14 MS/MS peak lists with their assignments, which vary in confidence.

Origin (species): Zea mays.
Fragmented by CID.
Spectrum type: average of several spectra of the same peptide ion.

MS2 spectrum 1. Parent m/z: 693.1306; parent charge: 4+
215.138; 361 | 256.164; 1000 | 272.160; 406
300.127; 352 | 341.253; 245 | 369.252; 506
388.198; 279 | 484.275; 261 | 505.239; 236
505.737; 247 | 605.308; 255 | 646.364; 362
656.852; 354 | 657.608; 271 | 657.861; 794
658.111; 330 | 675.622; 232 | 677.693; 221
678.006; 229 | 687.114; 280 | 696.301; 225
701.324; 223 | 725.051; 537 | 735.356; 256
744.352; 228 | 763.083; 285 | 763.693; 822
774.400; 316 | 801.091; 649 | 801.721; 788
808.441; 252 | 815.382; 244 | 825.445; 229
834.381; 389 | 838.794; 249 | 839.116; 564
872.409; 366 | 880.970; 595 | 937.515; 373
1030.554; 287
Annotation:
- 646.364: y6
- 880.970: y17++
- 937.515: y18++
- 725.051: y21+++
- 801.091: y23+++
- 838.794: y24+++
- 657.608: y25++++
- 256.164: b3
- 369.252: b4
- 484.275: b5
- 341.253: a4
- 300.127: int. NGQ
- 657.861: y25++++ isotope
- 658.111: y25++++ 2nd isotope
- 839.116: y24+++ isotope
Rank 1: AALLDINGQIFADQGKALNAVASRNAK
How sure: 90%
Other candidates: none close
Mods: none | Elemental formula: C120H201N37O38 | Explained intensity: 47% | Stretches of unproven order: N7-Q9, F11-V21, A22-K27

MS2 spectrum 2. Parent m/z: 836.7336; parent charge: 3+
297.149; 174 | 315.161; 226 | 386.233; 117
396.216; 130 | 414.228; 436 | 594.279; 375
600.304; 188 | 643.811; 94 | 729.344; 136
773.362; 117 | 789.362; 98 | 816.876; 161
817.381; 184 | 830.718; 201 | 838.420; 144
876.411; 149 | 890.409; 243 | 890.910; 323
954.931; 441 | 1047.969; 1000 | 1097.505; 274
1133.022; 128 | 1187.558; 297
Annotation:
- 1187.558: y10
- 594.279: y10++
- 643.811: y11++
- 773.362: y13++
- 816.876: y14++
- 890.409: y15++
- 954.931: y16++
- 1047.969: y17++
- 1097.505: y18++
- 1133.022: y19++
- 789.362: y20+++
- 315.161: b4
- 414.228: b5
- 600.304: b6
- 729.344: b7
- 876.411: b8
- 297.149: b4-H2O
- 396.216: b5-H2O
- 386.233: a5
- 830.718: p-H2O+++
- 817.381: y14++ isotope
- 890.910: y15++ isotope
Rank 1: AATAVWEFSC[Carbamidomethyl]VVPSQHESLDFK
How sure: 90%
Other candidates: none close
Mods: carbamidomethylation on C10 | Elemental formula: C113H166N28O35S | Explained intensity: 97% | Stretches of unproven order: C10-V11, P13-K22

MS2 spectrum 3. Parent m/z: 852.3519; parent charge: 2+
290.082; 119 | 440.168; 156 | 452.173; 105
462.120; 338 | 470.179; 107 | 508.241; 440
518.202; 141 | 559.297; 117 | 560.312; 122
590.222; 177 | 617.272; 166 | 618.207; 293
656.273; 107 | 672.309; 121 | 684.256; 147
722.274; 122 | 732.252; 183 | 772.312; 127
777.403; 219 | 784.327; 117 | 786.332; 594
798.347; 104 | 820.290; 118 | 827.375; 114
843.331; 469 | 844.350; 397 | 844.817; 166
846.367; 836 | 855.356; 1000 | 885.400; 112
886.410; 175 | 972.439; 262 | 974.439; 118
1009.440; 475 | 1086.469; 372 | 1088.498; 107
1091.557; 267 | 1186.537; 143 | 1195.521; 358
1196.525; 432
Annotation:
- 508.241: y4
- 786.332: y6
- 885.400: y7
- 972.439: y8
- 1086.469: y9
- 772.312: y14++
- 290.082: b2
- 462.120: b4
- 618.207: b6
- 732.252: b7
- 590.222: a6
- 843.331: p-H2O++
Rank 1: C[Carbamidomethyl]EGN[Deamidated]GVNSVDYFEGR
How sure: 99%
Other candidates: none close
Mods: carbamidomethylation on C1 and deamidation on N4 | Elemental formula: C70H102N20O28S | Explained intensity: 35% | From protein: Protein BUNDLE SHEATH DEFECTIVE 2, chloroplastic (BSD2, Q9XF14) | Stretches of unproven order: G3-N4, G5-V6, D10-Y11, F12-R15

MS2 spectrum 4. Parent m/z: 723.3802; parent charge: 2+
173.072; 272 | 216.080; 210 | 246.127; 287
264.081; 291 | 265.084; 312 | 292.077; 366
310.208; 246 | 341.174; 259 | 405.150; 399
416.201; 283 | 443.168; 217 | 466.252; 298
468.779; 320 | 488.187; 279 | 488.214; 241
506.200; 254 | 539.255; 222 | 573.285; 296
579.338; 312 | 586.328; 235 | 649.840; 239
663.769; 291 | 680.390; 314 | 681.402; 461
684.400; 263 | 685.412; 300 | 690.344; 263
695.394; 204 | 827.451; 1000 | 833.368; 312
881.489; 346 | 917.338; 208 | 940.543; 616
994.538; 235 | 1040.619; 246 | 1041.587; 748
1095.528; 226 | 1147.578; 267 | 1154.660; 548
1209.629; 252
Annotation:
- 466.252: y4
- 579.338: y5
- 680.390: y6
- 827.451: y7
- 940.543: y8
- 1041.587: y9
- 1154.660: y10
- 292.077: b2
- 405.150: b3
- 506.200: b4
- 488.187: b4-H2O
- 264.081: a2
Rank 1: C[Carbamidomethyl]MLTIFTLFATK
How sure: 99%
Other candidates: none close
Mods: carbamidomethylation on C1 | Elemental formula: C67H108N14O17S2 | Explained intensity: 42% | From protein: Zeta-carotene desaturase, chloroplastic/chromoplastic (ZDS1, Q9ZTP4) | Stretches of unproven order: C1-M2, F9-K12

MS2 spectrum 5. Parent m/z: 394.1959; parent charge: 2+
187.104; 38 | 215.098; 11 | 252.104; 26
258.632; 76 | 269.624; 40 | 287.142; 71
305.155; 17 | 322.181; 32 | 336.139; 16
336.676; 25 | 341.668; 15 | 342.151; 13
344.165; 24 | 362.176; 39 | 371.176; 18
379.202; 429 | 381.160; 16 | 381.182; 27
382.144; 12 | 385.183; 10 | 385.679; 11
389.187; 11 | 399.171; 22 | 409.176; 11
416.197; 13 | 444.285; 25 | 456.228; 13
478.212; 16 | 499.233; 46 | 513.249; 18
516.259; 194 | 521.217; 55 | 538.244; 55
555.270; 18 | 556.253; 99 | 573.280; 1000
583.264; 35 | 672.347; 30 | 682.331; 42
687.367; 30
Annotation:
- 322.181: y2
- 379.202: y3
- 516.259: y4
- 258.632: y4++
- 573.280: y5
- 287.142: y5++
- 672.347: y6
- 336.676: y6++
- 215.098: b2
- 409.176: b4
- 305.155: y2-NH3
- 362.176: y3-NH3
- 499.233: y4-NH3
- 556.253: y5-NH3
- 187.104: a2
- 381.182: a4
- 385.183: p-H2O++
- 385.679: p-NH3++
- 252.104: int. GHG
- 342.151: int. HGF
- 399.171: int. GHGF
Rank 1: DVGHGFR
How sure: 99%
Other candidates: none close
Mods: none | Elemental formula: C34H50N12O10 | Explained intensity: 83% | Stretches of unproven order: F6-R7

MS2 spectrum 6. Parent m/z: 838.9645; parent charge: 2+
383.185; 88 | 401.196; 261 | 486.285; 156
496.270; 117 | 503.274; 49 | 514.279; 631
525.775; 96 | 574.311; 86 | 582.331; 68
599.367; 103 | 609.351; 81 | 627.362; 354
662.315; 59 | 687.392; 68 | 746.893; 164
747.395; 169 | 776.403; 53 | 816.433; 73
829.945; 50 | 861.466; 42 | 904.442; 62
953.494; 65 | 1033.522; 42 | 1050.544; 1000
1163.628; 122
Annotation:
- 503.274: y4
- 574.311: y5
- 687.392: y6
- 816.433: y7
- 953.494: y8
- 1050.544: y9
- 525.775: y9++
- 1163.628: y10
- 746.893: y13++
- 401.196: b4
- 514.279: b5
- 627.362: b6
- 861.466: b8
- 1033.522: y9-NH3
- 383.185: b4-H2O
- 496.270: b5-H2O
- 609.351: b6-H2O
- 486.285: a5
- 599.367: a6
- 829.945: p-H2O++
- 662.315: int. PHEIAN
- 747.395: y13++ isotope
Rank 1: AISELIPHEIANIEK
How sure: 99%
Other candidates: none close
Mods: none | Elemental formula: C75H125N19O24 | Explained intensity: 95% | Stretches of unproven order: A1-I2, S3-E4, N12-K15

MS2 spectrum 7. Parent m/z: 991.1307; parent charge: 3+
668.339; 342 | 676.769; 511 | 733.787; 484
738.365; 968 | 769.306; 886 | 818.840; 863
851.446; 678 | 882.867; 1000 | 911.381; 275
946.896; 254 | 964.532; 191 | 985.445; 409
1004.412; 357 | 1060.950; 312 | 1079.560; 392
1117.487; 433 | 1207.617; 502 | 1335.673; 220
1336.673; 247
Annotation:
- 738.365: y8
- 851.446: y9
- 964.532: y10
- 1079.560: y11
- 1207.617: y13
- 1335.673: y14
- 668.339: y14++
- 676.769: b14++
- 733.787: b16++
- 769.306: b17++
- 818.840: b18++
- 882.867: b19++
- 911.381: b20++
- 946.896: b21++
- 1004.412: b22++
- 1060.950: b23++
- 1117.487: b24++
- 985.445: p-NH3+++
- 1336.673: y14 isotope
Rank 1: DNDGHGTHTSSTAAGGAVQGADLLGYAAGTAK
How sure: 90%
Other candidates: none close
Mods: none | Elemental formula: C122H191N39O48 | Explained intensity: 100% | Stretches of unproven order: D1-A14, G25-K32

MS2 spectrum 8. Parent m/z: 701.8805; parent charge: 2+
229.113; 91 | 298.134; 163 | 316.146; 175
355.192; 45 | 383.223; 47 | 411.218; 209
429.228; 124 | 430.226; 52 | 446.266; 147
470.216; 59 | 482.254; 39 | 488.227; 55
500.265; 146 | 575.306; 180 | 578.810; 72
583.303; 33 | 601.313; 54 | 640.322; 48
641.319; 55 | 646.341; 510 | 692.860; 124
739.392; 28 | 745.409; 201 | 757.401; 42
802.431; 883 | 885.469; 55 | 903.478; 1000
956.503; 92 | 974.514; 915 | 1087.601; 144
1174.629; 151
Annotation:
- 446.266: y4
- 575.306: y5
- 646.341: y6
- 745.409: y7
- 802.431: y8
- 903.478: y9
- 974.514: y10
- 1087.601: y11
- 1174.629: y12
- 229.113: b2
- 316.146: b3
- 429.228: b4
- 500.265: b5
- 601.313: b6
- 757.401: b8
- 885.469: y9-H2O
- 956.503: y10-H2O
- 578.810: y12-H2O++
- 298.134: b3-H2O
- 411.218: b4-H2O
- 482.254: b5-H2O
- 583.303: b6-H2O
- 640.322: b7-H2O
- 739.392: b8-H2O
- 692.860: p-H2O++
- 430.226: b4 isotope
Rank 1: DISLATGVAEGTIR
How sure: 99%
Other candidates: none close
Mods: none | Elemental formula: C59H103N17O22 | Explained intensity: 96% | Stretches of unproven order: D1-I2, G11-R14

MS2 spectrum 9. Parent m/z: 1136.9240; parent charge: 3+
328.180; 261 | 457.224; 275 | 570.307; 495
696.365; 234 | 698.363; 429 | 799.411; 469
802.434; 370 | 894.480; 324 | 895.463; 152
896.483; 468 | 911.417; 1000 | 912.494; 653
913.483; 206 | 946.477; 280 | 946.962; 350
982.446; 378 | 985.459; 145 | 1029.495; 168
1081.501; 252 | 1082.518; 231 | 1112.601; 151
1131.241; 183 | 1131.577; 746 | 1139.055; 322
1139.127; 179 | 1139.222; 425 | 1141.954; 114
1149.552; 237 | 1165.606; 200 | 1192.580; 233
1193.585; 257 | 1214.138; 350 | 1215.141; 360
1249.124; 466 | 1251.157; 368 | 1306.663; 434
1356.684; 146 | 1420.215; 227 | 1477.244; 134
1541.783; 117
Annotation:
- 911.417: y8
- 982.446: y9
- 946.477: y18++
- 1192.580: y22++
- 1249.124: y23++
- 1420.215: y26++
- 328.180: b3
- 457.224: b4
- 570.307: b5
- 698.363: b6
- 799.411: b7
- 912.494: b8
- 1112.601: b10
- 1214.138: b22++
- 894.480: b8-H2O
- 895.463: b8-NH3
- 1131.241: p-NH3+++
- 913.483: b8 isotope
Rank 1: DLVELQTIISELYGDSNKPLVVAPGGFYDQK
How sure: 90%
Other candidates: none close
Mods: none | Elemental formula: C155H242N36O50 | Explained intensity: 51% | Stretches of unproven order: D1-V3, E11-Y13, G14-V22, P24-K31

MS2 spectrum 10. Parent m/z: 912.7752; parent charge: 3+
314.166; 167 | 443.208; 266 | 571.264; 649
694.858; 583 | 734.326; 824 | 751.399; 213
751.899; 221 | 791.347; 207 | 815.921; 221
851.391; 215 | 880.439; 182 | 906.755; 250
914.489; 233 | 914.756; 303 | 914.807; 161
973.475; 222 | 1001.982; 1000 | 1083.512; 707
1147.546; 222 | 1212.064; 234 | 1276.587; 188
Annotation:
- 694.858: y13++
- 751.399: y14++
- 815.921: y15++
- 880.439: y16++
- 973.475: y18++
- 1001.982: y19++
- 1083.512: y20++
- 1147.546: y21++
- 1212.064: y22++
- 1276.587: y23++
- 851.391: y23+++
- 314.166: b3
- 443.208: b4
- 571.264: b5
- 734.326: b6
- 791.347: b7
- 906.755: p-H2O+++
- 751.899: y14++ isotope
Rank 1: ALEEQYGGEEELPHTNPGLDTAPLR
How sure: 90%
Other candidates: none close
Mods: none | Elemental formula: C118H182N32O43 | Explained intensity: 90% | Stretches of unproven order: A1-L2, G8-E9, P13-R25

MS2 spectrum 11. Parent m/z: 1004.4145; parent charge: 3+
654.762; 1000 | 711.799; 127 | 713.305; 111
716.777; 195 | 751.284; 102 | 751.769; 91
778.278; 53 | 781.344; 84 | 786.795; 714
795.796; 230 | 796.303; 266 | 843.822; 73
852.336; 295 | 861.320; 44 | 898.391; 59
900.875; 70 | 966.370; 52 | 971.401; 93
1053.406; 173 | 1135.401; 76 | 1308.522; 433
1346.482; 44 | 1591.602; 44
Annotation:
- 966.370: y8
- 1053.406: y9
- 1308.522: y12
- 654.762: y12++
- 781.344: y15-H2O++
Rank 1: DGAGTEEEADQNQSSALPSASMDDDSIDR
How sure: 60%
Other candidates: none close

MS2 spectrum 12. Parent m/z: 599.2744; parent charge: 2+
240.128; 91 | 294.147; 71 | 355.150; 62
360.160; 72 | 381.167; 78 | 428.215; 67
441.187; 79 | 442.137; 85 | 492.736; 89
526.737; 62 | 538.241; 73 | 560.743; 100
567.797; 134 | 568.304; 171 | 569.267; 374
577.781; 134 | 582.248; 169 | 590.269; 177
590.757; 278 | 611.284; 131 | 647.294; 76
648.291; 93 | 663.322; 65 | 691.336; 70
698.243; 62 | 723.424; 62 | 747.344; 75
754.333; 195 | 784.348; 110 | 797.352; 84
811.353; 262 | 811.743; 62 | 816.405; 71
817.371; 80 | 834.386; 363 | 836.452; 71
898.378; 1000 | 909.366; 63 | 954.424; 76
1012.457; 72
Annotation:
- 294.147: y2
- 381.167: y3
- 754.333: y7
- 811.353: y8
- 898.378: y9
- 817.371: b9
- 834.386: y9-CH4SO
- 441.187: y9-NH3++
- 590.269: p-H2O++
- 590.757: p-NH3++
Rank 1: DAISGGSTQSM[Oxidation]K
How sure: 90%
Other candidates: none close
Mods: oxidation on M11 | Elemental formula: C46H80N14O21S | Explained intensity: 47% | Stretches of unproven order: D1-I3, G6-Q9, M11-K12

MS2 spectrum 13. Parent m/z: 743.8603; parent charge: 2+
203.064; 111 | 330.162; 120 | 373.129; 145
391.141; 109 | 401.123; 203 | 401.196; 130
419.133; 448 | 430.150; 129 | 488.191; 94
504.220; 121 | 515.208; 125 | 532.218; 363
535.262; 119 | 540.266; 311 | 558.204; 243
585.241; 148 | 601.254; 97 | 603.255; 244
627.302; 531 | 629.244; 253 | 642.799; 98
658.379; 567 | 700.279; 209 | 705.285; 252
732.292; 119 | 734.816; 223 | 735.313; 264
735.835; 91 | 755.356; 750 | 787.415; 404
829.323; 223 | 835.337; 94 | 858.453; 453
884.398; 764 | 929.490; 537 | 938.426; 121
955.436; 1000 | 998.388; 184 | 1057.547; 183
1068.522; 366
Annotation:
- 658.379: y6
- 787.415: y7
- 858.453: y8
- 929.490: y9
- 1057.547: y10
- 430.150: b4
- 558.204: b5
- 629.244: b6
- 700.279: b7
- 829.323: b8
- 601.254: a6
Rank 1: ADDQQAAEPTVSVR
How sure: 90%
Other candidates: none close
Mods: none | Elemental formula: C60H99N19O25 | Explained intensity: 30% | Stretches of unproven order: A1-Q4, P9-R14

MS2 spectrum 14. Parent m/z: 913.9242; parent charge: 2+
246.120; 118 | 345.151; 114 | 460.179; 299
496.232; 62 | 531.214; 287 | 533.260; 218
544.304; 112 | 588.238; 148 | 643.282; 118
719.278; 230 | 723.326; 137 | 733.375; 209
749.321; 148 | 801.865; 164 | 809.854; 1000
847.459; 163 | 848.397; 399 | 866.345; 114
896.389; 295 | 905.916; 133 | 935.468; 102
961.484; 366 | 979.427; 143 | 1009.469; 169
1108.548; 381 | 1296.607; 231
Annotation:
- 533.260: y5
- 733.375: y7
- 848.397: y8
- 961.484: y9
- 1108.548: y10
- 1296.607: y12
- 345.151: b3
- 460.179: b4
- 531.214: b5
- 588.238: b6
- 719.278: b7
- 866.345: b8
- 979.427: b9
- 246.120: a2
Rank 1: C[Carbamidomethyl]LADAGMFLDTVDVSGR
How sure: 99%
Other candidates: none close
Mods: carbamidomethylation on C1 | Elemental formula: C76H123N21O27S2 | Explained intensity: 56% | Stretches of unproven order: C1-A3, T11-V12, D13-R17